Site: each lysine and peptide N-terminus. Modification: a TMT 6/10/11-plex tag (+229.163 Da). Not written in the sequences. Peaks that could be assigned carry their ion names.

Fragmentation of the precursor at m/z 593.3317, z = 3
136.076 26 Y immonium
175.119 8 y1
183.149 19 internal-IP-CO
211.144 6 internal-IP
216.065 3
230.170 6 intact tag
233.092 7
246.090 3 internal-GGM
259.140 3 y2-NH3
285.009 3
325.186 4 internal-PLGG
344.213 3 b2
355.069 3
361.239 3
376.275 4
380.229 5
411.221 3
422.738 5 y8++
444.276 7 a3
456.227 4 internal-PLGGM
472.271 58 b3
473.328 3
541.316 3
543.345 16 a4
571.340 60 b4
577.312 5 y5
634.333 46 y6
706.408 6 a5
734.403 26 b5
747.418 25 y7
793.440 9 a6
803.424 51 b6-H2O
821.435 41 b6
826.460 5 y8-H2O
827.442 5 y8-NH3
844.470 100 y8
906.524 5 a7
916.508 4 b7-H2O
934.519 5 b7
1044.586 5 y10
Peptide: GGQVYSIPLGGMLTR, probability 99%
Calculated monoisotopic mass: 1776.9759 Da
From protein: Proteasome subunit beta (Prosbeta1, Q95SA6)
Organism: Drosophila melanogaster

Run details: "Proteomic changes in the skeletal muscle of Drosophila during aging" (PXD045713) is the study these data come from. Sample organism: Drosophila melanogaster. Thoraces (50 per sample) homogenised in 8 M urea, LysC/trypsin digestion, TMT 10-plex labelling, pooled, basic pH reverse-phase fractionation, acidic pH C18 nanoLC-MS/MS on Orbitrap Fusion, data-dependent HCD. Sample conditions: run type: fraction series; strain: w1118; material: thorax (skeletal muscle), male; mixed conditions: age 1 week and 8 weeks; fraction: 6. Cleaved with trypsin. The instrument in this experiment was Orbitrap Fusion; ions were fragmented by HCD.